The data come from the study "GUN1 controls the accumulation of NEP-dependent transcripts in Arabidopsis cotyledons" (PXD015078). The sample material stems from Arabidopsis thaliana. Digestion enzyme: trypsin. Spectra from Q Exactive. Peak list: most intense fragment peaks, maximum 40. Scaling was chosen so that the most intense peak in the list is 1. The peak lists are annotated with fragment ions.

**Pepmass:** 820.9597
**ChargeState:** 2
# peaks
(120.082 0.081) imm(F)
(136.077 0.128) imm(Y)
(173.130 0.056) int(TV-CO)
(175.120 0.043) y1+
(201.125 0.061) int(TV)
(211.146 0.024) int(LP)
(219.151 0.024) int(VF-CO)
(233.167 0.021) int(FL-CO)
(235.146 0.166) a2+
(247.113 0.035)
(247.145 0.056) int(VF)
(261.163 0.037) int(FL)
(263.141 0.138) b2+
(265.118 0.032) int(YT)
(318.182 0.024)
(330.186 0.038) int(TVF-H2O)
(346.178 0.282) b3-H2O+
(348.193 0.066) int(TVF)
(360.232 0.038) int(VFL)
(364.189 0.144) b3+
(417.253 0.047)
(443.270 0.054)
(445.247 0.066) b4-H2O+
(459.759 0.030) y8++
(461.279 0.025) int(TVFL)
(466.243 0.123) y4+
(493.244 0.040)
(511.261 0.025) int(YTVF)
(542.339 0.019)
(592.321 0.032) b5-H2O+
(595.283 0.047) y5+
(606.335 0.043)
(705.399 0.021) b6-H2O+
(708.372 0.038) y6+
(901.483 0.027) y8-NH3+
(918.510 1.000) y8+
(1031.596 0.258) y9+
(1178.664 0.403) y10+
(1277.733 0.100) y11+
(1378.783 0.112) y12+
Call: VYTVFLPLIEGSFR, 99%
Mods: none
Calculated mass: 1639.8974 Da
Precursor mass error: +4.5 ppm
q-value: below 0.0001
Measured neutral mass: 1639.905 Da